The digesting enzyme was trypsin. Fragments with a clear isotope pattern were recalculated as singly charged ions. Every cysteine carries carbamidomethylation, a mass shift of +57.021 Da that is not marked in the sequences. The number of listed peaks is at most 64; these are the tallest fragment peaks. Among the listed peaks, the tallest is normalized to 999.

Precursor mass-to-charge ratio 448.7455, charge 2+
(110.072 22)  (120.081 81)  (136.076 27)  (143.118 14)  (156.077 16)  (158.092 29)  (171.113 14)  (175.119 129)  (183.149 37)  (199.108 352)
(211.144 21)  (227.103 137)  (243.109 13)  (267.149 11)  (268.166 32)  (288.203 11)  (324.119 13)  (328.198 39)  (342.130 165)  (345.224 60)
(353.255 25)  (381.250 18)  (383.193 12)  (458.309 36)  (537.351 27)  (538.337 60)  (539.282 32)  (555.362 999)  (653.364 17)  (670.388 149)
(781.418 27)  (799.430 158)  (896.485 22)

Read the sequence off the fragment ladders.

The precursor is at m/z 448.7455, its charge is 2+, and its neutral mass is 895.476 Da.

The y ions, taken from the C-terminus, build up from water plus a proton (19.018):
y1 175.119: +156.101 = R
y2 288.203: +113.084 = L/I
y3 345.224: +57.021 = G
y4 458.309: +113.085 = L/I
y5 555.362: +97.053 = P
y6 670.388: +115.026 = D
y7 799.430: +129.042 = E
Remaining mass between the last y ion and MH+: 97.05 = P

b ions read from the N-terminal end; the starting point is a proton (1.007):
b2 227.103: +226.096 = a gap that may be E + P (this step gives no order)
b3 342.130: +115.027 = D

The spectrum matches PEDPIGIR, whose calculated mass is 895.476 Da. Telling L from I takes more than these masses.

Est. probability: 99%
Annotated peaks:
| m/z | ion |
|---|---|
| 175.119 | y1 |
| 288.203 | y2 |
| 345.224 | y3 |
| 458.309 | y4 |
| 555.362 | y5 |
| 670.388 | y6 |
| 799.430 | y7 |
| 227.103 | b2 |
| 342.130 | b3 |
| 158.092 | y1-NH3 |
| 328.198 | y3-NH3 |
| 538.337 | y5-NH3 |
| 653.364 | y6-NH3 |
| 781.418 | y7-H2O |
| 324.119 | b3-H2O |
| 199.108 | a2 |
| 896.485 | parent |
| 143.118 | internal-IG-CO |
| 171.113 | internal-IG |
| 183.149 | internal-PI-CO |
| 211.144 | internal-PI |
| 268.166 | internal-PIG |
| 381.250 | internal-PIGI |
| 383.193 | internal-DPIG |